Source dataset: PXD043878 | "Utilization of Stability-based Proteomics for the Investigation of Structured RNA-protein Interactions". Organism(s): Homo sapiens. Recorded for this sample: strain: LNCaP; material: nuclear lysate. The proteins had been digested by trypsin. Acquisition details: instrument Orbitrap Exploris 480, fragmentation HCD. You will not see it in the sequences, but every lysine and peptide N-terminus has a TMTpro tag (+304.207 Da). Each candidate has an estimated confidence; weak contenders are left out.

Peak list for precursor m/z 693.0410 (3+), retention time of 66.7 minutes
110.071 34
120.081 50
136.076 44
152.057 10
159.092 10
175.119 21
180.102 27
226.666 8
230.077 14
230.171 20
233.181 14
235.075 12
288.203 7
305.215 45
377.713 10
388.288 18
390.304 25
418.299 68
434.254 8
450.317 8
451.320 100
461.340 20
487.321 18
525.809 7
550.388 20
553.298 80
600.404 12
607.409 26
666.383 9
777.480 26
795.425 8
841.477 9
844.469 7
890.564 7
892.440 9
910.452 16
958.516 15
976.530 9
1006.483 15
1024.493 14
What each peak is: 451.320 (y1), 553.298 (b2), 418.299 (b1), 305.215 (tag ion), 607.409 (y3), 777.480 (y5-CH4SO), 390.304 (a1), 550.388 (y2), 910.452 (b5), 1006.483 (b6-H2O), 1024.493 (b6), 230.077 (internal-DN), 235.075 (internal-M(ox)S), 666.383 (b3), 892.440 (b5-H2O), 841.477 (y5), 795.425 (b4), 890.564 (y6-CH4SO)
Best hit: IC(diox)LEDNVLM(ox)SGVK
Chance of being right: 0.90
Modified residues: dioxidation on C2 and oxidation on M9
Chemical formula: C76[13C]14H155N17[15N]4O29S2
Calculated monoisotopic mass: 2076.1092 Da
Precursor error: -3.9 ppm
Matched intensity: 57%
Bond coverage: 10 of 12
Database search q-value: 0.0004
From protein: Protein FAM3C (FAM3C, Q92520)
Protein positions: 85-97
Organism: Homo sapiens
Precursor neutral mass: 2076.101 Da